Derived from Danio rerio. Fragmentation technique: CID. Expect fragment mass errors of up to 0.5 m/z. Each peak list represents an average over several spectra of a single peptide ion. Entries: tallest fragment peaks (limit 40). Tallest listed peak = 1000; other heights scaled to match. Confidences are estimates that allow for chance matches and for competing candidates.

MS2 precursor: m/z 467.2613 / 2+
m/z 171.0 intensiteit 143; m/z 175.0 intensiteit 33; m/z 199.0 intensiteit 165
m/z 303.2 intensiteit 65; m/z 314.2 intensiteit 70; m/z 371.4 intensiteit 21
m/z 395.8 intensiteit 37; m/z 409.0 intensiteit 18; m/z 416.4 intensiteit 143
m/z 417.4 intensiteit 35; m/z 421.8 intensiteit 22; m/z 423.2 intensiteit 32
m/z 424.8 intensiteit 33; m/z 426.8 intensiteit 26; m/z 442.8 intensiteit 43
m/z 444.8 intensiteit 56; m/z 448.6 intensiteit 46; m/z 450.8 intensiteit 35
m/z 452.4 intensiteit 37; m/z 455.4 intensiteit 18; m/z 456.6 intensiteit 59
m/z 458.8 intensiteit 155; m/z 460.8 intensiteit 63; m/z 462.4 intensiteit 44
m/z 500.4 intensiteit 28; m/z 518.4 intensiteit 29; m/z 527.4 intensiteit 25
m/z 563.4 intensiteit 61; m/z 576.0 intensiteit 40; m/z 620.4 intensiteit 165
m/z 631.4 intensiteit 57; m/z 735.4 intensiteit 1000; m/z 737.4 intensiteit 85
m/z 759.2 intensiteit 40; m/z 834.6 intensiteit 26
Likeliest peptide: VVDGFLQR [99%]
PTMs: none
Molecular formula: C42H68N12O12
Share of listed intensity explained: 64%
Bond coverage: 7 of 7
Peak assignments: y1+ = 175.0; b2+ = 199.0; y2+ = 303.2; b3+ = 314.2; y3+ = 416.4; y3+ 13C = 417.4; b5-H2O+ = 500.4; b5+ = 518.4; y4+ = 563.4; y5+ = 620.4; b6+ = 631.4; y6+ = 735.4; y7+ = 834.6